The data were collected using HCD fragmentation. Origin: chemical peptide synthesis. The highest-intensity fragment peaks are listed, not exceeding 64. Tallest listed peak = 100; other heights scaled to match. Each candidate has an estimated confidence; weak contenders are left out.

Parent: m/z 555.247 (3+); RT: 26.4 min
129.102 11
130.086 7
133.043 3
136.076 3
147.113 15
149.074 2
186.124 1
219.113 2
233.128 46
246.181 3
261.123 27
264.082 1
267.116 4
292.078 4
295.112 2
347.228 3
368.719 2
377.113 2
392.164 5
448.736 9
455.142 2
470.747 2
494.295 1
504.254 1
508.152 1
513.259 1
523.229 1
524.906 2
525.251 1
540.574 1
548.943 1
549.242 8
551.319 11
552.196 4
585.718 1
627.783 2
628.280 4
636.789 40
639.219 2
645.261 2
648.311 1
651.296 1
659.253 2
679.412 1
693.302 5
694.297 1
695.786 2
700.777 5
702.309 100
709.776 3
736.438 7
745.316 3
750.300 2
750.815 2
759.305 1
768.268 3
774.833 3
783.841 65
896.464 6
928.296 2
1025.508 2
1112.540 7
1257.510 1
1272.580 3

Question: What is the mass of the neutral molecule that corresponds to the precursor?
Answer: 1662.719 Da, i.e. (m/z − 1.00728) × 3.

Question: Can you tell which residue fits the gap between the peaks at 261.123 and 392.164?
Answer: Observed 131.041, residue mass 131.040, matched to methionine (M).

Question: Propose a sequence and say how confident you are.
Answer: PYMC[Carbamidomethyl]SEC[Carbamidomethyl]GKGFTVK
Probability correct: 0.99
Other possibilities: -

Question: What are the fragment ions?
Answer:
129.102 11 y1-H2O+
130.086 7 y1-NH3+
133.043 3 immonium C(cam)
136.076 3 immonium Y
147.113 15 y1+
149.074 2 none
186.124 1 int GK
219.113 2 none
233.128 46 a2+
246.181 3 y2+
261.123 27 b2+
264.082 1 int MC[Carbamidomethyl]-CO
267.116 4 int YM-CO
292.078 4 int MC[Carbamidomethyl]
295.112 2 int YM
347.228 3 y3+
368.719 2 y7++
377.113 2 int C[Carbamidomethyl]SE
392.164 5 b3+
448.736 9 y8++
455.142 2 int YMC[Carbamidomethyl]
470.747 2 none
494.295 1 y4+
504.254 1 y9-H2O++
508.152 1 int MC[Carbamidomethyl]SE
513.259 1 y9++
523.229 1 none
524.906 2 none
525.251 1 none
540.574 1 none
548.943 1 none
549.242 8 p-H2O+++
551.319 11 y5+
552.196 4 b4+
585.718 1 b10++
627.783 2 y11-H2O++
628.280 4 y11-NH3++
636.789 40 y11++
639.219 2 b5+
645.261 2 none
648.311 1 none
651.296 1 none
659.253 2 b11++
679.412 1 y6+
693.302 5 y12-H2O++
694.297 1 none
695.786 2 none
700.777 5 b12-H2O++
702.309 100 y12++
709.776 3 b12++
736.438 7 y7+
745.316 3 none
750.300 2 b13-H2O++
750.815 2 none
759.305 1 b13++
768.268 3 b6+
774.833 3 y13-H2O++
783.841 65 y13++
896.464 6 y8+
928.296 2 b7+
1025.508 2 y9+
1112.540 7 y10+
1257.510 1 none
1272.580 3 y11+

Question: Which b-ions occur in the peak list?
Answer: b2, b3, b4, b5, b6, b7, b10, b11, b12 and b13.

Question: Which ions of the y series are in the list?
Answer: y1, y2, y3, y4, y5, y6, y7, y8, y9, y10, y11, y12 and y13.

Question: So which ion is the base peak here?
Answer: What appears at m/z 702.309 is y12++, namely the last 12 residues (MCSECGKGFTVK), charge 2+.

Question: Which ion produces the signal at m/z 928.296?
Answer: m/z 928.296 is labelled b7+, which refers to the first 7 residues (PYMCSEC), charge 1+.